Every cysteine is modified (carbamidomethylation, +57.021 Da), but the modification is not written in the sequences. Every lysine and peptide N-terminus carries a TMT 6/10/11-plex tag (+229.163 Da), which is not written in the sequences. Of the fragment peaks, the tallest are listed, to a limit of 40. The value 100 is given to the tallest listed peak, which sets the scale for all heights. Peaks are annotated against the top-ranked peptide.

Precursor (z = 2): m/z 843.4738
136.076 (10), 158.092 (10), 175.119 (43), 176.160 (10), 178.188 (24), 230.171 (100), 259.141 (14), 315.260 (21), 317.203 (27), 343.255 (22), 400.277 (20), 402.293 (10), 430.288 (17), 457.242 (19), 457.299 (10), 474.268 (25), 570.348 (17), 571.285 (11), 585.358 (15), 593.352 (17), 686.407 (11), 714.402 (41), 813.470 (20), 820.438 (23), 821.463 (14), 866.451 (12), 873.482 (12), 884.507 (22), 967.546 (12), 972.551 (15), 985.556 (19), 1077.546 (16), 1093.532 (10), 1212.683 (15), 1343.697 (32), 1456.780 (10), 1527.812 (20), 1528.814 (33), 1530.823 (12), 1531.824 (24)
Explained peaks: 158.092 y1-NH3, 175.119 y1, 230.171 whole tag, 259.141 y2-NH3, 315.260 a1, 343.255 b1, 400.277 b2, 457.242 y4-NH3, 457.299 b3, 474.268 y4, 571.285 y5-NH3, 585.358 b4, 686.407 a5, 714.402 b5, 813.470 b6, 873.482 y8, 884.507 b7, 967.546 b8-H2O, 972.551 y9, 985.556 b8, 1212.683 b10, 1343.697 y13
Peptide: LGGQEVATLNPTTR
Certainty: 99%
Theoretical neutral mass: 1684.9311 Da; Explained intensity: 62%; Backbone bonds with an ion: 10 of 13; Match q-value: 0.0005; Neutral mass: 1684.933 Da; Residues whose order the peaks leave open: L9-N10, P11-T13

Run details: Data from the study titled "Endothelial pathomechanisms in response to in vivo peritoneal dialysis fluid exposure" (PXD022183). The biological source of the sample is Homo sapiens. The study examines how exposure to conventional glucose-based peritoneal dialysis fluid changes the proteome of peritoneal vascular endothelium. Omental arterioles were micro-dissected from biopsies of children on peritoneal dialysis and of age-matched controls with normal renal function, then compared by TMT multiplexed proteomics; a parallel in vitro endothelial cell model tested dialysis fluid with and without alanyl-glutamine. The peptides come from proteins digested with trypsin. The mass spectrometer used was Q Exactive, with HCD as the fragmentation method.